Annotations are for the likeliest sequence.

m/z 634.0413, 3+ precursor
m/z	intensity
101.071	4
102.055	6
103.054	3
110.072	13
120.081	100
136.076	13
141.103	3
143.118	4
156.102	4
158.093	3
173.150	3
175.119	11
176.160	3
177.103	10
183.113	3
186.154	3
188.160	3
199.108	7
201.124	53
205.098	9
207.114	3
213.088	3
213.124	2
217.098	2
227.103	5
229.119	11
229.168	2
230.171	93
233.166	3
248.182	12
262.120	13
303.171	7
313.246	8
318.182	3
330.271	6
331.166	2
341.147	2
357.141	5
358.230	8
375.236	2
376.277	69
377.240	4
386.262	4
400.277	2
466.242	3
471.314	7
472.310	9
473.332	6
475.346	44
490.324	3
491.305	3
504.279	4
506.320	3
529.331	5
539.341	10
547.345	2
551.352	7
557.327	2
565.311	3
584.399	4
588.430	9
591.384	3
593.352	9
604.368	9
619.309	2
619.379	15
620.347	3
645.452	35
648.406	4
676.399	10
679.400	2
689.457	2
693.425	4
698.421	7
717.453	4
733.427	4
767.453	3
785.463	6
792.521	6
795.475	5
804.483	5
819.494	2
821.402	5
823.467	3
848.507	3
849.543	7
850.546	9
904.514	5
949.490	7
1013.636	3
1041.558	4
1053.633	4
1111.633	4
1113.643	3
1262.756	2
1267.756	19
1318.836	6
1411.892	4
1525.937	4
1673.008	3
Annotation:
y1 +K[TMT6plex]: 376.277
y2 +V: 475.346
y3 +L: 588.430
y4 +G: 645.452
y5 +F: 792.521
y6 +G: 849.543
y8 +GF: 1053.633
b2 +DI: 229.119
b6: 904.514
a2: 201.124
int. GFG: 262.120
int. FGL: 318.182
int. NK[TMT6plex]G: 529.331
int. FNK[TMT6plex]: 619.379
int. FNK[TMT6plex]G: 676.399
immonium F: 120.081
cleaved tag: 230.171
Best match: DIFNK[TMT6plex]GFGFGLVK[TMT6plex], probability 0.99
Mods: a TMT 6/10/11-plex tag on K5 and a TMT 6/10/11-plex tag on K13; Molecular formula: C86[13C]8H144N18[15N]2O21; Calculated mass: 1899.1024 Da; Error: -0.2 ppm; Matched intensity: 54%; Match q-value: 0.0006; Protein: Non-selective voltage-gated ion channel VDAC2 (VDAC2, P45880); Protein positions: 27-39; Species: Homo sapiens; Measured neutral mass: 1899.102 Da; Residues whose order the peaks leave open: D1-I2, F3-K5

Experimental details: Biological source: Homo sapiens. Recorded for this sample: strain: iPSC line with NKX2-1 GFP and SFTPC tdTomato reporters; material: iPSC-derived alveolar epithelial type 2 cells; genotype: doxycycline-inducible KRAS G12D in AAVS1; extract: whole proteome; tmt mix: doxycycline vs vehicle. The protease here was trypsin. For these measurements the instrument was Q Exactive HF-X. Note that fragments of known charge are reported as if singly charged.